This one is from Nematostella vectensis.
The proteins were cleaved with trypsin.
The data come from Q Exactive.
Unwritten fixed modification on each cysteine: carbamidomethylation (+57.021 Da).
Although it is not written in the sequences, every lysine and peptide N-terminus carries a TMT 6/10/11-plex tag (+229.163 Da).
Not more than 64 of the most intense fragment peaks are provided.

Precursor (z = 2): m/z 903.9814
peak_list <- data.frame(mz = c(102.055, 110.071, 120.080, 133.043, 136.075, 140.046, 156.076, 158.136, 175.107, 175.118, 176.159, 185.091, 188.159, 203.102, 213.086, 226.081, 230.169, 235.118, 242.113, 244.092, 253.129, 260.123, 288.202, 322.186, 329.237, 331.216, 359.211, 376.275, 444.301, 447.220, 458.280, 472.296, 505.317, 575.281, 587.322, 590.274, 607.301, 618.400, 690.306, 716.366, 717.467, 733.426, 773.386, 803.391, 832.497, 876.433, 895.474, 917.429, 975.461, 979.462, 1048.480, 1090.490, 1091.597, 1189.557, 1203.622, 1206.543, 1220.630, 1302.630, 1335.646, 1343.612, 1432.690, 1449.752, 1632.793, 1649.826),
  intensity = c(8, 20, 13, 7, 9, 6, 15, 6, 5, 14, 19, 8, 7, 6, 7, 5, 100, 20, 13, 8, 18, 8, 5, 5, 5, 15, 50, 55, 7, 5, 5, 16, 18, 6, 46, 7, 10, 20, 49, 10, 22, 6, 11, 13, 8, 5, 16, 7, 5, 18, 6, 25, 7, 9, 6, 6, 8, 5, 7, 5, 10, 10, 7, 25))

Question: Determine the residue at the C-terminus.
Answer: K = lysine.

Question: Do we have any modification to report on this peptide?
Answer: Negative.

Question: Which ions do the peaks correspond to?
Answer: 376.275 (y1 +K), 505.317 (y2 +E), 618.400 (y3 +L), 717.467 (y4 +V), 832.497 (y5 +D), 1091.597 (y8 +GMA), 1220.630 (y9 +E), 359.211 (b1 +E), 472.296 (b2 +I), 587.322 (b3 +D), 716.366 (b4 +E), 773.386 (b5 +G), 975.461 (b7 +MA), 1090.490 (b8 +D), 1189.557 (b9 +V), 1302.630 (b10 +L), 331.216 (a1), 444.301 (a2), 895.474 (p-NH3++), 102.055 (imm(E)), 230.169 (whole tag)

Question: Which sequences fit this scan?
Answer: EIDEGMADVLEK (near certain, 99%)

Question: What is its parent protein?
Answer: Myosin VIIa (NEMVEDRAFT_v1g162932, A7RUQ0), residues 1015 to 1026.